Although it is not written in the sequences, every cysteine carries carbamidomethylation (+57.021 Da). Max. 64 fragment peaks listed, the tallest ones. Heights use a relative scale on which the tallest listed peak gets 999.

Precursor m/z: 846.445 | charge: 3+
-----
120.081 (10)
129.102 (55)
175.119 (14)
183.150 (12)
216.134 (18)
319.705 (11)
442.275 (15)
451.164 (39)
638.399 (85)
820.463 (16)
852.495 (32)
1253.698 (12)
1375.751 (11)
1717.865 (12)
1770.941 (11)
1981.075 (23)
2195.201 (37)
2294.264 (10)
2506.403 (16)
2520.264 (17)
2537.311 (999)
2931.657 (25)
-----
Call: RILELSGSSSEDSEKVIAGLYQR
Confidence: tentative, 60%
Alternatives: another sequence or form - tentative, 40%
Ion assignments:
-----
120.081 (10) [?]
129.102 (55) [?]
175.119 (14) [y1]
183.150 (12) [?]
216.134 (18) [?]
319.705 (11) [?]
442.275 (15) [?]
451.164 (39) [?]
638.399 (85) [?]
820.463 (16) [y7]
852.495 (32) [?]
1253.698 (12) [?]
1375.751 (11) [?]
1717.865 (12) [b16]
1770.941 (11) [?]
1981.075 (23) [?]
2195.201 (37) [?]
2294.264 (10) [?]
2506.403 (16) [?]
2520.264 (17) [?]
2537.311 (999) [precursor]
2931.657 (25) [?]
-----

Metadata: The biological source of the sample is Homo sapiens. Sample details: strain: HCT116; material: cells; treatment: DSP crosslinking; extract: immunoprecipitation, on-bead tryptic digest. Proteins were proteolysed with trypsin. The instrument used was Q Exactive Plus. Fragment m/z values are singly charged equivalents where a charge could be assigned, and as recorded otherwise.